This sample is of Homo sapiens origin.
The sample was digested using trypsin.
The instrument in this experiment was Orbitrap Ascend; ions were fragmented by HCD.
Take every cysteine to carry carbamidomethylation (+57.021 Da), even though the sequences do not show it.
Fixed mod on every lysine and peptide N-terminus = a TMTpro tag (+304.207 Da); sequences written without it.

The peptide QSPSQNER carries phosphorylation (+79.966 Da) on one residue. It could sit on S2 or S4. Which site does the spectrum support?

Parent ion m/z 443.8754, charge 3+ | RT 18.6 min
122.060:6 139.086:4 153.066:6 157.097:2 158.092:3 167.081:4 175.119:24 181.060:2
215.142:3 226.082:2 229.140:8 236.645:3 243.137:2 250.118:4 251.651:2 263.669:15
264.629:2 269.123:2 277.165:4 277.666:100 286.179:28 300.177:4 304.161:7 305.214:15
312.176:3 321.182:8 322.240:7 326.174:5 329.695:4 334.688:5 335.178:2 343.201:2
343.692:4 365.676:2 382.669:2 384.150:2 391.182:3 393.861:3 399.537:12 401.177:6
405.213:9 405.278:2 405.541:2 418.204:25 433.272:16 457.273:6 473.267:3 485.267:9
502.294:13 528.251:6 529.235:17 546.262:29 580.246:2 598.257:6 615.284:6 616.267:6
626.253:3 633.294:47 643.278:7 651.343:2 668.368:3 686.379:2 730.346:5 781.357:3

S2 carries the modification: QS(ph)PSQNER. For y6++ at 365.676, y5 at 633.294 and y6 at 730.346, S2 gives a match and placement on S4 gives none.

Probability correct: 99%
Peak assignments:
158.092 y1-NH3
175.119 y1
264.629 y4-H2O++
304.161 y2
305.214 intact tag
365.676 y6++
401.177 y3-NH3
405.278 a1
418.204 y3
433.272 b1
502.294 b2-H3PO4
528.251 y4-H2O
529.235 y4-NH3
546.262 y4
615.284 y5-H2O
616.267 y5-NH3
633.294 y5
686.379 b4-H3PO4
730.346 y6